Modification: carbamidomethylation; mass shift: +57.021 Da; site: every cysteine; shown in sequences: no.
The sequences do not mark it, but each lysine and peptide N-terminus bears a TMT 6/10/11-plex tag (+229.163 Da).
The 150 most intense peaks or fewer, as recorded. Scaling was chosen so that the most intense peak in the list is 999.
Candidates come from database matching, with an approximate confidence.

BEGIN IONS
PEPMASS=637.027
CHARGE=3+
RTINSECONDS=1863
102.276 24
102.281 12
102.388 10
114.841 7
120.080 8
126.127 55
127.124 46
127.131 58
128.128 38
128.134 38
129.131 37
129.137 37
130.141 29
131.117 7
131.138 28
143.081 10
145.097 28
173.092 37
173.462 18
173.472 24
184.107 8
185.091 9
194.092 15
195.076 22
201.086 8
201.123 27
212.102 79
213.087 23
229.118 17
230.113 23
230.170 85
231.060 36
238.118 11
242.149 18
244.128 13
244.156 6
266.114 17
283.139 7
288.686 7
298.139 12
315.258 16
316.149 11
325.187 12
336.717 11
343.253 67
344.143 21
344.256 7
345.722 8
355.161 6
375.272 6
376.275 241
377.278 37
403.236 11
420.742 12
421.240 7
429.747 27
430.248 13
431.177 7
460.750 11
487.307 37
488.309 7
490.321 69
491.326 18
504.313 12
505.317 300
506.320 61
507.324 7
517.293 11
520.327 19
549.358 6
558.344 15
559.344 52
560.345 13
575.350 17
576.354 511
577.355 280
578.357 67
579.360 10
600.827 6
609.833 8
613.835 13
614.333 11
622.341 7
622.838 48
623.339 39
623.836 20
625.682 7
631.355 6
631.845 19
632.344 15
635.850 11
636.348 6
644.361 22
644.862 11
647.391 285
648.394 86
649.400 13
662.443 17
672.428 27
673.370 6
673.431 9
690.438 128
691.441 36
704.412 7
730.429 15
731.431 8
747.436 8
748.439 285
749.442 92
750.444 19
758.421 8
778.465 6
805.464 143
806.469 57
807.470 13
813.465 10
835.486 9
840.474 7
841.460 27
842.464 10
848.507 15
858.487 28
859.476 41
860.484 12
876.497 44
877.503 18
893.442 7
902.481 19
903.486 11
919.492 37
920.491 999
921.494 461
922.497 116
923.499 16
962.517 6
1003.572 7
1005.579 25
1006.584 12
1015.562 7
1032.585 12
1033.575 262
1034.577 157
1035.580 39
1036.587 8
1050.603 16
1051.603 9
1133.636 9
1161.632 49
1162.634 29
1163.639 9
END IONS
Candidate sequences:
#1 IFSIDDLQTAAEK | confident
Modifications: only the fixed ones | Molecular formula: C80[13C]8H143N17[15N]2O27 | Monoisotopic mass: 1908.0610 Da | Share of listed intensity explained: 88% | Organism: Chaetomium thermophilum | Residues whose order the peaks leave open: S3-I4
Ions assigned: {"120.080": "imm(F)", "126.127": "tag reporter", "127.124": "tag reporter", "127.131": "tag reporter", "128.128": "tag reporter", "128.134": "tag reporter", "129.131": "tag reporter", "129.137": "tag reporter", "130.141": "tag reporter", "131.138": "tag reporter", "143.081": "int(AA)", "145.097": "int(TA-CO)", "173.092": "int(TA)", "201.086": "int(AE)", "201.123": "int(SI)", "212.102": "int(QT-H2O)", "229.118": "int(ID)", "230.113": "int(QT)", "230.170": "cleaved tag", "231.060": "int(DD)", "242.149": "int(LQ)", "244.128": "int(TAA)", "244.156": "y(2)-H2O 2+", "298.139": "int(SID-H2O)", "315.258": "a(1)", "316.149": "int(SID)", "343.253": "b(1)", "344.143": "int(IDD)", "344.256": "b(1) M+1", "376.275": "y(1)", "377.278": "y(1) M+1", "429.747": "y(6)-H2O 2+", "430.248": "y(6)-H2O 2+ M+1", "431.177": "int(SIDD)", "487.307": "y(2)-H2O", "488.309": "y(2)-H2O M+1", "490.321": "b(2)", "491.326": "b(2) M+1", "505.317": "y(2)", "506.320": "y(2) M+1", "507.324": "y(2) M+2", "549.358": "a(3)", "558.344": "y(3)-H2O", "559.344": "b(3)-H2O", "560.345": "b(3)-H2O M+1", "576.354": "y(3)", "577.355": "y(3) M+1", "578.357": "y(3) M+2", "579.360": "y(3) M+3", "631.355": "prec-NH3 3+", "647.391": "y(4)", "648.394": "y(4) M+1", "649.400": "y(4) M+2", "662.443": "a(4)", "672.428": "b(4)-H2O", "673.431": "b(4)-H2O M+1", "690.438": "b(4)", "691.441": "b(4) M+1", "730.429": "y(5)-H2O", "731.431": "y(5)-H2O M+1", "748.439": "y(5)", "749.442": "y(5) M+1", "750.444": "y(5) M+2", "805.464": "b(5)", "806.469": "b(5) M+1", "807.470": "b(5) M+2", "858.487": "y(6)-H2O", "859.476": "y(6)-NH3", "860.484": "y(6)-NH3 M+1", "876.497": "y(6)", "877.503": "y(6) M+1", "902.481": "b(6)-H2O", "903.486": "b(6)-H2O M+1", "920.491": "b(6)", "921.494": "b(6) M+1", "922.497": "b(6) M+2", "923.499": "b(6) M+3", "1005.579": "a(7)", "1006.584": "a(7) M+1", "1015.562": "b(7)-H2O", "1033.575": "b(7)", "1034.577": "b(7) M+1", "1035.580": "b(7) M+2", "1036.587": "b(7) M+3", "1133.636": "a(8)", "1161.632": "b(8)", "1162.634": "b(8) M+1", "1163.639": "b(8) M+2"}

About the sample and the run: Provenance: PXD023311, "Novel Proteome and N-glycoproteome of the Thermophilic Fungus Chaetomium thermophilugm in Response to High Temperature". Sampled organism(s): Thermochaetoides thermophila. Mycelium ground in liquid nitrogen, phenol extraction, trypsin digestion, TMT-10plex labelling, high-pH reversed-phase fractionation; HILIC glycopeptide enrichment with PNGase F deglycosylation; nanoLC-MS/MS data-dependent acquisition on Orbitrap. Experimental condition: strain: CGMCC 3.17990; material: mycelium; medium: CCM medium; time: 3 days growth; temperature: 30, 50 and 55 °C mixed in one TMT set; fraction: 1. Enzymatic digestion was performed using trypsin. Spectra from Q Exactive Plus, fragmentation method HCD.